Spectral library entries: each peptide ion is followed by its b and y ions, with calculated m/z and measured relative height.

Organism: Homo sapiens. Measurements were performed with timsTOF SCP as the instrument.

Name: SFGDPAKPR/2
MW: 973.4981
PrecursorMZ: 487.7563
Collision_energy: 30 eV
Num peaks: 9
235.108 453 b2
272.172 331 y2
292.129 378 b3
400.267 459 y3
407.156 116 b4
471.304 749 y4
568.357 999 y5
683.383 447 y6
740.405 552 y7

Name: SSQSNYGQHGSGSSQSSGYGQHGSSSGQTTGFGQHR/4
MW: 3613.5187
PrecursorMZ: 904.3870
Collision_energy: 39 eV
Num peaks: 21
390.162 649 b4
401.701 299 y7^2
452.225 678 y8^2
497.258 693 y4
504.205 591 b5
567.234 999 b11^2
588.281 503 y11^2
644.326 598 y5
701.348 613 y6
703.824 933 y14^2
724.290 408 b7
772.353 66 y15^2
790.322 627 b16^2
802.395 401 y7
862.349 160 b18^2
903.443 992 y8
974.936 685 y19^2
1018.452 605 y20^2
1061.968 430 y21^2
1104.950 598 b22^2
1169.513 948 y23^2

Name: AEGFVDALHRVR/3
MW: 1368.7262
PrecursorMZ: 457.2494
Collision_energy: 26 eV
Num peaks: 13
258.108 440 b3
274.187 278 y2
340.719 551 y5^2
376.238 687 y6^2
430.288 645 y3
433.751 666 y7^2
483.286 879 y8^2
504.245 158 b5
556.820 559 y9^2
567.347 278 y4
585.331 999 y10^2
649.852 811 y11^2
965.564 239 y8

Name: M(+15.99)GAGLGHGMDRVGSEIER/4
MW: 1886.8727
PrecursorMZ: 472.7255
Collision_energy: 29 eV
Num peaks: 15
276.101 336 b3
304.162 211 y2
349.158 148 b8^2
417.246 208 y3
473.259 772 y8^2
503.228 105 b6
530.773 346 y9^2
546.288 168 y4
596.293 366 y10^2
624.804 999 y11^2
640.287 300 b7
690.342 864 y6
693.333 274 y12^2
721.844 739 y13^2
789.410 214 y7

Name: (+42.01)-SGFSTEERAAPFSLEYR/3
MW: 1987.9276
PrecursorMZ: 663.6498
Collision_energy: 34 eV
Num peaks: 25
334.140 276 b3
334.174 436 y5^2
338.182 349 y2
421.172 188 b4
456.235 372 y7^2
467.225 160 y3
468.707 222 b8^2
491.753 330 y8^2
504.225 256 b9^2
580.309 212 y4
588.270 134 b11^2
667.341 206 y5
669.844 204 y11^2
734.365 225 y12^2
784.889 243 y13^2
814.409 385 y6
826.384 165 b15^2
828.405 999 y14^2
901.939 377 y15^2
911.462 139 y7
930.450 258 y16^2
936.406 204 b8
1007.443 181 b9
1053.536 116 y9
1078.480 101 b10

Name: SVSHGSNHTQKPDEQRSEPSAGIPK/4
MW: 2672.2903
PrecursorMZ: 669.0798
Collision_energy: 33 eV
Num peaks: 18
244.166 169 y2
403.681 343 b8^2
411.199 644 b4
468.220 457 b5
572.340 409 y6
582.281 999 b11^2
585.317 391 y11^2
649.839 728 y12^2
669.295 566 b7
669.393 277 y7
688.321 421 b13^2
755.878 481 y14^2
806.354 277 b8
883.955 620 y16^2
885.468 614 y9
907.402 656 b9
1002.960 403 b18^2
1159.031 433 b22^2

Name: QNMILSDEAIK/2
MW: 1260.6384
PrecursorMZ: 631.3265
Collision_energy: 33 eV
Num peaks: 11
243.109 486 b2
331.234 594 y3
374.149 749 b3
460.277 446 y4
487.233 999 b4
575.304 614 y5
662.336 580 y6
775.420 567 y7
888.504 149 y8
931.419 351 b8
1019.544 898 y9

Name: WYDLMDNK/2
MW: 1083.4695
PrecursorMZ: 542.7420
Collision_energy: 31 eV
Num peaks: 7
261.156 424 y2
376.183 525 y3
465.177 999 b3
507.223 639 y4
620.307 449 y5
735.334 417 y6
898.398 480 y7

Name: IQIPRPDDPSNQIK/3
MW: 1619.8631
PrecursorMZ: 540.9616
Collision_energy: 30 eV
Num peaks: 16
242.150 310 b2
355.234 242 b3
388.255 290 y3
468.251 68 b8^2
502.298 290 y4
507.249 225 y9^2
560.293 392 b10^2
589.330 262 y5
633.826 999 y11^2
681.344 552 b12^2
686.383 436 y6
690.367 866 y12^2
754.397 556 y13^2
801.410 266 y7
916.437 286 y8
935.495 153 b8

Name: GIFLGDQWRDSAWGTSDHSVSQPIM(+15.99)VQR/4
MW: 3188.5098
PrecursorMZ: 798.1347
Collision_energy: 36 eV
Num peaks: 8
318.181 647 b3
380.213 999 y6^2
431.265 509 b4
759.418 465 y6
829.402 710 y15^2
922.441 377 y16^2
974.509 547 y8
1346.649 339 b12